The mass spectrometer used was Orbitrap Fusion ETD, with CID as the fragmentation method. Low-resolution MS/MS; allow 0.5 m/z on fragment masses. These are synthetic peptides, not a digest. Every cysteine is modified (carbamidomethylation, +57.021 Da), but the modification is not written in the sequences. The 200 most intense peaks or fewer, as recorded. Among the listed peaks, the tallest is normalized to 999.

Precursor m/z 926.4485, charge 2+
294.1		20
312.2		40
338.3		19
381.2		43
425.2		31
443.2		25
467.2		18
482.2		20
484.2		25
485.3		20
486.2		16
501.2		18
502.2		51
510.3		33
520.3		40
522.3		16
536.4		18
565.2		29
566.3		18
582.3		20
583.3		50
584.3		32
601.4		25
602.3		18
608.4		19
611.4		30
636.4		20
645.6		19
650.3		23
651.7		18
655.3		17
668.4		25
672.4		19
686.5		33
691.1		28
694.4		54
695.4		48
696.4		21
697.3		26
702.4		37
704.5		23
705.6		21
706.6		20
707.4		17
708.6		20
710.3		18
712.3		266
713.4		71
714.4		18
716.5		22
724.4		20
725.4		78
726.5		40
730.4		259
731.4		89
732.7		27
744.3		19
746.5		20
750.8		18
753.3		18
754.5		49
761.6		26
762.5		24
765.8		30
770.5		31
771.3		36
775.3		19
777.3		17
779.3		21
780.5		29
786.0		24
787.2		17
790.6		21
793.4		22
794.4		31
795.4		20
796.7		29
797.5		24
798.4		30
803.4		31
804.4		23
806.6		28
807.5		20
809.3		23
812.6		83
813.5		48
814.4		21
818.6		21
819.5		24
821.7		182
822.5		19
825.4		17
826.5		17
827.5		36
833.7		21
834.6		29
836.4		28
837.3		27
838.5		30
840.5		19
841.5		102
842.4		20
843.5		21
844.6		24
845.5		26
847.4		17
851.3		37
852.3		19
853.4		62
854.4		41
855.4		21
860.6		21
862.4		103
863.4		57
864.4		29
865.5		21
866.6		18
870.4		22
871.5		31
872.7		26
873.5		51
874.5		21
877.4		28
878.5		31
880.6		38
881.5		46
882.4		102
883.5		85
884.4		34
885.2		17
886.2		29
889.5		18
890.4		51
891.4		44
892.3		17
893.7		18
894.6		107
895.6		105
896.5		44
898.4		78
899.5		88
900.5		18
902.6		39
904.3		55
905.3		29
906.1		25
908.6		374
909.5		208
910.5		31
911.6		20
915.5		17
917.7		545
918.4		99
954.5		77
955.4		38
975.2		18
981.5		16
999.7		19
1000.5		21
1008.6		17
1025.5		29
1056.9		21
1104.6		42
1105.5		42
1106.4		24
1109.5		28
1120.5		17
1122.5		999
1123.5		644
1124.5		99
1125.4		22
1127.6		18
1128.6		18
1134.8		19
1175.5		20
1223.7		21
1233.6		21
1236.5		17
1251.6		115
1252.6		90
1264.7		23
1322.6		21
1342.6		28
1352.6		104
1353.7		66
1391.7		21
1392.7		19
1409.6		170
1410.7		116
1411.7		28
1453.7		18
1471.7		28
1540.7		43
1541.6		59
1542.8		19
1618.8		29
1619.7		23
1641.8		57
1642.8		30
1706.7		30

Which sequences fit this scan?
{"PITMGTEPATQNTEFSK": "very high, 99%"}

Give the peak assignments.
b3-H2O: 294.1
b3: 312.2
y3: 381.2
b4-H2O: 425.2
b4: 443.2
y4: 510.3
b6-H2O: 583.3
b6: 601.4
y5: 611.4
a7: 702.4
b7-H2O: 712.3
b7-H2O iso1: 713.4
y6: 725.4
y6 iso1: 726.5
b7: 730.4
b7 iso1: 731.4
b8-H2O: 809.3
y15-H2O++: 812.6
y15++: 821.7
y7-NH3: 836.4
y7: 853.4
y7 iso1: 854.4
b9: 898.4
p-H2O++: 917.7
p-NH3++: 918.4
y8: 954.5
y8 iso1: 955.4
y9: 1025.5
y10-H2O: 1104.6
y10-NH3: 1105.5
y10-NH3 iso1: 1106.4
b11-H2O: 1109.5
y10: 1122.5
y10 iso1: 1123.5
y11-H2O: 1233.6
y11: 1251.6
y11 iso1: 1252.6
b13: 1342.6
y12: 1352.6
y12 iso1: 1353.7
y13-H2O: 1391.7
y13-H2O iso1: 1392.7
y13: 1409.6
y13 iso1: 1410.7
b14: 1471.7
y14: 1540.7
b15: 1618.8
b15 iso1: 1619.7
y15: 1641.8
y15 iso1: 1642.8

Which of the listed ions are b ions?
b3, b4, b6, b7, b9, b13, b14 and b15.